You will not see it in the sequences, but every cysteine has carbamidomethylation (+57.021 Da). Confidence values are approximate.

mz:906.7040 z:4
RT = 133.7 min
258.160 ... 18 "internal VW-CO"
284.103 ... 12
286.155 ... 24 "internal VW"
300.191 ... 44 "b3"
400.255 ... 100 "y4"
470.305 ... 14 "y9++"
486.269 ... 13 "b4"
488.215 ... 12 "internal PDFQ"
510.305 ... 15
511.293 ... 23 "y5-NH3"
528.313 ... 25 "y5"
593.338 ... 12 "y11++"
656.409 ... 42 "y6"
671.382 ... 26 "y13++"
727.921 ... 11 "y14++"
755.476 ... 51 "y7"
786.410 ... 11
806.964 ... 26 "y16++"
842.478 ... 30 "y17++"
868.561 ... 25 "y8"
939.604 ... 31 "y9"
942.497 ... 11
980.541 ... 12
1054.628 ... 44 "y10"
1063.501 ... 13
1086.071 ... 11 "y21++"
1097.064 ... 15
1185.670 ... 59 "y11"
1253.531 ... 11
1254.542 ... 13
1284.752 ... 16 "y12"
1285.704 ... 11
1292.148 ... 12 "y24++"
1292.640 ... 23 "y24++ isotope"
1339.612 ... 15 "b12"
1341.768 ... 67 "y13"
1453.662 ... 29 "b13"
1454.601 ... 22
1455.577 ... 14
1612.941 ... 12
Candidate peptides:
1. TVVWNGPMGVFENPDFQAGTIGVMDAIVKQPGVK, carrying a sodium ion in place of a proton (+21.982 Da) at an undetermined site (prob. 0.90)
Species: Streptococcus mutans
Neutral mass: 3622.787 Da

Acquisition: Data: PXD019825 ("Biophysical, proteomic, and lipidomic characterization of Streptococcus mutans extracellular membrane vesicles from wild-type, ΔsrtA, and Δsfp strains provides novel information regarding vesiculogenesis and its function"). The sample was sourced from Streptococcus mutans serotype C. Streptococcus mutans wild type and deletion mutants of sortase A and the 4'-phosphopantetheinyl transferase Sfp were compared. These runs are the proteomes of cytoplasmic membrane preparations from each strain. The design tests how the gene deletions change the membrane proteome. Sample details: material: cytoplasmic membrane; medium: Terleckyj defined medium; genotype: srtA deletion. Digestion enzyme: trypsin. Data acquired on Q Exactive HF.